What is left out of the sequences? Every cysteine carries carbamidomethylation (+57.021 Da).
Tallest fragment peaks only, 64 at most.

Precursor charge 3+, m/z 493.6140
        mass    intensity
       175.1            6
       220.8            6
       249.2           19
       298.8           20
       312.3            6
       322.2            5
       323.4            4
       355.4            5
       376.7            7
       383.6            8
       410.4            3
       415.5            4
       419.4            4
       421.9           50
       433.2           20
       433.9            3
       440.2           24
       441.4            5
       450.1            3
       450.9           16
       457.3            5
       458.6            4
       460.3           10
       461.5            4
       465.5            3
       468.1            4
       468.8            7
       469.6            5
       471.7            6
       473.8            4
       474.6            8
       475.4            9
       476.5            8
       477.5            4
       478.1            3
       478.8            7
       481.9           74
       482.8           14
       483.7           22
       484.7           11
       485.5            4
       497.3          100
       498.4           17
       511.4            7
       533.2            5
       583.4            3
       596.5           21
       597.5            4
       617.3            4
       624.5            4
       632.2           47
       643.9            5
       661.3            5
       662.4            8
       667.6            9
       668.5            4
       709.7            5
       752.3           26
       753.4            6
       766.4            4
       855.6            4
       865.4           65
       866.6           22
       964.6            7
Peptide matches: {"ESPTKVQLVGGAHR": "99%"}
Modifications: none
Formula: C63H107N21O20
Theoretical neutral mass: 1477.8001 Da
Mass error: +13.5 ppm
Share of listed intensity explained: 45%
Backbone bonds with an ion: 10 of 13
Source protein: CD5 antigen-like (Cd5l, Q9QWK4)
Position in protein: 22-35
Taxon: Mus musculus
Specificity: one end was not made by the enzyme
Residues the ladder does not order: P3-T4, K5-V6, G11-A12
Fragment assignments: 175.1 [y1], 312.3 [y2], 440.2 [y4], 497.3 [y5], 249.2 [y5^2], 596.5 [y6], 298.8 [y6^2], 355.4 [y7^2], 419.4 [y8^2], 533.2 [y10^2], 632.2 [y12^2], 421.9 [y12^3], 450.9 [y13^3], 433.2 [b8-H2O^2], 441.4 [y4+i], 498.4 [y5+i], 597.5 [y6+i]

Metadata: The analysed material came from Mus musculus. The sample: run type: fraction series; material: bone marrow-derived macrophage conditioned medium; medium: serum-free medium; time: 24 hours culture; extract: SDS-PAGE gel slices, in-gel trypsin digest. The peptides result from digestion with trypsin. Recorded on LTQ Orbitrap. Expect fragment mass errors of up to 0.5 m/z.